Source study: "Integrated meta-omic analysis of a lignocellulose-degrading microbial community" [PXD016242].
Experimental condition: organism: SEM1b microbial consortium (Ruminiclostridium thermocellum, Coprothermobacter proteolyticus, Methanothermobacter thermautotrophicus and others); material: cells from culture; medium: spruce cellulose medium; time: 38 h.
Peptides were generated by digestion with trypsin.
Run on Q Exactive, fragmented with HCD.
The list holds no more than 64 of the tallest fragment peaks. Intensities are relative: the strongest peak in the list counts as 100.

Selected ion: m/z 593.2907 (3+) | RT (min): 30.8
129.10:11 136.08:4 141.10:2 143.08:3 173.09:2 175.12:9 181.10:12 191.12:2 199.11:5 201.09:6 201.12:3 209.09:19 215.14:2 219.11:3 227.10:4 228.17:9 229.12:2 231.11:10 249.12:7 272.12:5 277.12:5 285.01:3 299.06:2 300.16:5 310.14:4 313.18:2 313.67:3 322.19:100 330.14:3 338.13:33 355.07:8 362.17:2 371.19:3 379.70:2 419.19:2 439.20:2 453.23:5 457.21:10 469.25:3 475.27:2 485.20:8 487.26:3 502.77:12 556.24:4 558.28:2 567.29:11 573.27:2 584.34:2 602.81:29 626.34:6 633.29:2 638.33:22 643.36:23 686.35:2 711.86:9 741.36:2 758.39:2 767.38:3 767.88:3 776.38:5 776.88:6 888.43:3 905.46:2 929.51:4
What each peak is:
y1 +R	175.12
y4 +SGR	475.27
y6 +PA	643.36
y6²⁺	322.19
y7 +D	758.39
y7²⁺	379.70
y8 +F	905.46
y8²⁺	453.23
y9²⁺ +V	502.77
y10²⁺ +E	567.29
y11²⁺ +A	602.81
y12²⁺ +A	638.33
y13²⁺ +F	711.86
y14²⁺ +E	776.38
b2 +EP	227.10
y6-NH3	626.34
y6-H2O²⁺	313.18
y6-NH3²⁺	313.67
y7-NH3	741.36
y8-NH3	888.43
y10-H2O²⁺	558.28
y14-H2O²⁺	767.38
b2-H2O	209.09
b3-H2O	338.13
b4-H2O	485.20
b5-H2O	556.24
a2	199.11
int. AA	143.08
int. AE-CO	173.09
int. FA-CO	191.12
int. AE	201.09
int. EV-CO	201.12
int. FA	219.11
int. EV	229.12
int. EF-CO	249.12
int. AAE	272.12
int. EF	277.12
int. AEV	300.16
int. VFD	362.17
int. AAEV	371.19
int. EFAA	419.19
int. PASGR	469.25
y14-H2O²⁺ M+1	767.88
y14²⁺ M+1	776.88
Candidate peptides:
1. EPEFAAEVFDPASGRR | 0.99
Mods: none | Precursor error: +4.0 ppm | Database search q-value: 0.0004 | From protein: Aldose 1-epimerase (mro, L7VMZ9) | Protein positions: 257-272 | Organism: Thermoclostridium stercorarium | Residues the ladder does not order: E1-P2, P11-A12, S13-R15